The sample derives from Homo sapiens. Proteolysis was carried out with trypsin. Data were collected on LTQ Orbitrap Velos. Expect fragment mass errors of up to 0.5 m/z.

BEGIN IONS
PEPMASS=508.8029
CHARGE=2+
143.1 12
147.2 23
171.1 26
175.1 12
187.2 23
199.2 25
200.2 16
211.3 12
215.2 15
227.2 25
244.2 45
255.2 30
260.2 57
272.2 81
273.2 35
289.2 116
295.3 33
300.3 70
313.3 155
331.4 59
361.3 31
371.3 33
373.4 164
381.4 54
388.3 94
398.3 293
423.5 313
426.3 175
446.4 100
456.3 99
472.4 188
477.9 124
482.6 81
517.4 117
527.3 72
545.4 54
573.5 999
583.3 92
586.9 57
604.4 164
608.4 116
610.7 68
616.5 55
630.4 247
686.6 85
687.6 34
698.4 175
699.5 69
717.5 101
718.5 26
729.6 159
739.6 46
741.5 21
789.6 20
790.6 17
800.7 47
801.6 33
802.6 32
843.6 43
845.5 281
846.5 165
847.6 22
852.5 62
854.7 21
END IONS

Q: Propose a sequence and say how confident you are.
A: ESNITVLIK (99%)

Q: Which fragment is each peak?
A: y1+ 147.2 | y2+ 260.2 | y3+ 373.4 | y4+ 472.4 | y5+ 573.5 | y6+ 686.6 | y7+ 800.7 | b3+ 331.4 | b5+ 545.4 | b2-H2O+ 199.2 | b3-H2O+ 313.3 | b4-H2O+ 426.3 | b5-H2O+ 527.3 | b7-H2O+ 739.6 | b8-H2O+ 852.5 | a5+ 517.4 | a6+ 616.5 | y6+ isotope 687.6

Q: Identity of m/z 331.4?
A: The ion observed at m/z 331.4 is b3+. It represents the first 3 residues (ESN), charge 1+.

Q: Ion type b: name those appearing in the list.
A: b3 and b5.